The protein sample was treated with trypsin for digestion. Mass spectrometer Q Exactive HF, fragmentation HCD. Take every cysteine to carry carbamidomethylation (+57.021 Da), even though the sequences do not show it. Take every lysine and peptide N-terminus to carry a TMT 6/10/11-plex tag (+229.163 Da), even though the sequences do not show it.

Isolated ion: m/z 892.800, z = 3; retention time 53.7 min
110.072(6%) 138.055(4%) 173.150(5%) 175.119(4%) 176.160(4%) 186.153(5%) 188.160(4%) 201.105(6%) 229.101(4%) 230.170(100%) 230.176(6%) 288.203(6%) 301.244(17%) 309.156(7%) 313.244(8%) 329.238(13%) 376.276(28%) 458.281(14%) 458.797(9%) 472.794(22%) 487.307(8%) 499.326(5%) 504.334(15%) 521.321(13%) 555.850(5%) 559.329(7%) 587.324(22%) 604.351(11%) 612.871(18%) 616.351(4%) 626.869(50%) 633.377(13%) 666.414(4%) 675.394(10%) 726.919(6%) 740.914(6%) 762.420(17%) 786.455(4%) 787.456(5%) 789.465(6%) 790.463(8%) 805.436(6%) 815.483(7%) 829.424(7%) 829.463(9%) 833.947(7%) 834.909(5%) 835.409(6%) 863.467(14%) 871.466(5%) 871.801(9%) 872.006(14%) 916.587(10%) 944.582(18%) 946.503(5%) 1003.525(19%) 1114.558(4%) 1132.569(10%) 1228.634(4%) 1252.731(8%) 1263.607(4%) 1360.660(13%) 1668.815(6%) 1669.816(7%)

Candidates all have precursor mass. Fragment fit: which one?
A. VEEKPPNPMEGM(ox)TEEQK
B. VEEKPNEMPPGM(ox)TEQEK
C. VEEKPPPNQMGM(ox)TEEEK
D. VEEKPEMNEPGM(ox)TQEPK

Answer: A
The counts of b and y ions that match are 17 for A, 12 for B, 8 for C and 8 for D.

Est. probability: 0.99
Explained peaks: 201.105 -> internal PM-CO, 229.101 -> internal PM, 230.170 -> intact tag, 301.244 -> a1, 309.156 -> internal PPN, 329.238 -> b1, 376.276 -> y1, 458.281 -> b2, 472.794 -> b4 2+, 487.307 -> y2-NH3, 504.334 -> y2, 521.321 -> b5 2+, 559.329 -> a3, 587.324 -> b3, 616.351 -> y3-NH3, 626.869 -> b7 2+, 633.377 -> y3, 666.414 -> internal KPPN, 675.394 -> b8 2+, 740.914 -> b9 2+, 762.420 -> y4, 805.436 -> b10 2+, 833.947 -> b11 2+, 863.467 -> y5, 871.466 -> parent-CH4SO 3+, 871.801 -> parent-CH4SO 3+ iso1, 916.587 -> a4, 944.582 -> b4, 946.503 -> y6-CH4SO, 1003.525 -> y7-CH4SO, 1132.569 -> y8-CH4SO, 1252.731 -> b7, 1263.607 -> y9-CH4SO, 1360.660 -> y10-CH4SO, 1668.815 -> y13-CH4SO, 1669.816 -> y13-CH4SO iso1